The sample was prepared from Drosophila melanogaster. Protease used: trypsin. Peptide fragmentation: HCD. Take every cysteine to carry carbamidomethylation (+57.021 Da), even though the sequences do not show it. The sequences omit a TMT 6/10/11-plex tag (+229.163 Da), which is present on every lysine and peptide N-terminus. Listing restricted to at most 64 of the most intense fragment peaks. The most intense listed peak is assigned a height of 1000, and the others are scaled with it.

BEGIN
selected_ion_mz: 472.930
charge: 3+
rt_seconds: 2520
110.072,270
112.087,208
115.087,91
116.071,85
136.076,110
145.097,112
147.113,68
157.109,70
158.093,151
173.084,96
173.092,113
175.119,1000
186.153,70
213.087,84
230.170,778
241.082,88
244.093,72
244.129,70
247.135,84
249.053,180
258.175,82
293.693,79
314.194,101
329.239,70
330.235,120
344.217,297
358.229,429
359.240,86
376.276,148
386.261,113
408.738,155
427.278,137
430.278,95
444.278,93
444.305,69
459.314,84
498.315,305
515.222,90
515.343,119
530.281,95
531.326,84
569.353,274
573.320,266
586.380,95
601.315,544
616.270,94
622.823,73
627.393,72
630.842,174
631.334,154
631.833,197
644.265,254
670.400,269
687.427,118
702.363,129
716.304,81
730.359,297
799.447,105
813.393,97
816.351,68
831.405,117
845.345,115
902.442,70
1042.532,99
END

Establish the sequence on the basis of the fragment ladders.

The precursor ion at m/z 472.930 carries charge 3+, so its neutral mass is 1415.768 Da.

y ladder as read from the C-terminus, with water plus a proton (19.018) as the base:
y1 175.119: +156.101 = R
y3 444.305: +269.186 = a gap (could be L/I + R, in either order)
y4 515.343: +71.038 = A
y5 586.380: +71.037 = A
y6 687.427: +101.047 = T
MH+ exceeds the last y ion by 729.35, corresponding to a gap, left open

Reading from the N-terminal end, the b series starts at a proton (1.007):
b1 358.229: +357.222 = Q with the terminal +229.16
b3 601.315: +243.086 = a gap (could be D + Q, or E + N, or G + W, in either order)
b4 730.359: +129.044 = E
b5 831.405: +101.046 = T
b6 902.442: +71.037 = A

Result: Q(243.086 Da)ETAA(269.186 Da)R, incomplete where a mass is shown.

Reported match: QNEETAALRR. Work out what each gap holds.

NE accounts for the 243.086 gap (calc. 243.086).
LR accounts for the 269.186 gap (calc. 269.185).
Total: 1415.768 Da calculated, 1415.768 Da from the precursor.

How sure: 99%
Assigned peaks:
175.12  y1
230.17  whole tag
601.32  b3
358.23  b1
498.32  y4-NH3
730.36  b4
344.22  y6²⁺
569.35  y5-NH3
670.40  y6-NH3
573.32  a3
112.09  imm R-NH3
408.74  y7²⁺
158.09  y1-NH3
427.28  y3-NH3
702.36  a4
330.24  a1
515.34  y4
687.43  y6
831.41  b5
173.09  internal-TA
145.10  internal-TA-CO
799.45  y7-NH3
314.19  y2-NH3
1042.53  y9-NH3
813.39  b5-H2O
530.28  y9²⁺
586.38  y5
444.28  a2
258.18  y4²⁺
293.69  y5²⁺
244.09  internal-NE
244.13  internal-TAA
157.11  y1-H2O
902.44  b6
444.31  y3